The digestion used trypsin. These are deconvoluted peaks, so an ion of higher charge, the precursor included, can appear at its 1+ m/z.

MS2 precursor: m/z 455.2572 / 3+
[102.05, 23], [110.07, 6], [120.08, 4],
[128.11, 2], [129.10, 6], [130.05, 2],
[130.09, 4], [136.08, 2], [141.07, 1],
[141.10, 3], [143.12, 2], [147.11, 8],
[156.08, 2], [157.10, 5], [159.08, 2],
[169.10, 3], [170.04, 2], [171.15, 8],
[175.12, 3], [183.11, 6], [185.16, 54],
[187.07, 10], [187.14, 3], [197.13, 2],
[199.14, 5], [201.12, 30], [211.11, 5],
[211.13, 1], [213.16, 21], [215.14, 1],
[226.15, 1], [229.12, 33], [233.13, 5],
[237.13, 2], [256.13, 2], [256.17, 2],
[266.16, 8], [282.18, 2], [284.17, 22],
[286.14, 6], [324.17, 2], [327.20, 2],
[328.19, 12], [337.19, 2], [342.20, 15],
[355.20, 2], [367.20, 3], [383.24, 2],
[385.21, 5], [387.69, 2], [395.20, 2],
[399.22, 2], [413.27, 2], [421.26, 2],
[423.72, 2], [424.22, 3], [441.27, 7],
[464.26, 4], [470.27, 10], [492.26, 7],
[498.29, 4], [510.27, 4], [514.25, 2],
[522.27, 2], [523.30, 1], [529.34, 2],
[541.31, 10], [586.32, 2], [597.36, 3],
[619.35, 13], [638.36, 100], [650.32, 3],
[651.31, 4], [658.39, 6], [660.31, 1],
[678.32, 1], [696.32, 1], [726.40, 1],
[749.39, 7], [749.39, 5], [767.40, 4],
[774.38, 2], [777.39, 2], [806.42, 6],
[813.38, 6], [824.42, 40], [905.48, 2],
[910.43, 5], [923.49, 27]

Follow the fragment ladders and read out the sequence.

The 3+ precursor ion, m/z 455.2572, has neutral mass 1362.750 Da.

y-ion series, C-terminus onward, starting at 19.018 (water plus a proton):
y1 147.11: +128.09 = K
y2 284.17: +137.06 = H
y3 383.24: +99.07 = V
y4 470.27: +87.03 = S
y5 541.31: +71.04 = A
y6 638.36: +97.05 = P
y7 767.40: +129.04 = E
y8 824.42: +57.02 = G
y9 923.49: +99.07 = V
From the final y ion to the whole peptide (MH+): 440.27 = an open gap

The b ions, taken from the N-terminus, build up from a proton (1.007):
b2 213.16: +212.15 = a gap that fits L/I + V (order open)
b3 342.20: +129.04 = E
b4 441.27: +99.07 = V
b(n) 597.36: +156.09 = a gap that fits R, or G + V (order open)
b(n) 726.40: +129.04 = E

These steps get as far as [212.15 Da]EVVGEPASVHK, leaving the gaps open.

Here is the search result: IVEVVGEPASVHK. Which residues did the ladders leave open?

- IV: calculated 212.152, observed 212.15
Whole peptide: calculated 1362.751 Da, measured 1362.750.

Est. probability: 99%
Matched peaks: 638.36 y6, 185.16 a2, 824.42 y8, 229.12 int. VE, 201.12 int. VE-CO, 923.49 y9, 102.05 immonium E, 284.17 y2, 213.16 b2, 342.20 b3, 328.19 int. VEV, 541.31 y5, 470.27 y4, 187.07 int. GE, 266.16 y2-H2O, 171.15 int. VV-CO, 147.11 y1, 492.26 int. PASVH, 441.27 b4, 286.14 int. VGE, 129.10 y1-H2O, 110.07 immonium H, 806.42 y8-H2O, 749.39 y7-H2O, 157.10 int. VG, 385.21 int. EVVG, 211.11 int. VE-H2O, 199.14 int. VV, 767.40 y7, 130.09 y1-NH3, 141.10 int. PA-CO, 169.10 int. PA, 597.36 b6, 159.08 int. AS, 383.24 y3, 395.20 int. ASVH, 256.13 int. PAS, 256.17 int. VVG, 355.20 int. PASV, 905.48 y9-H2O, 324.17 int. SVH, 413.27 a4, 237.13 int. VH, 523.30 y5-H2O, 726.40 b7, 141.07 int. AS-H2O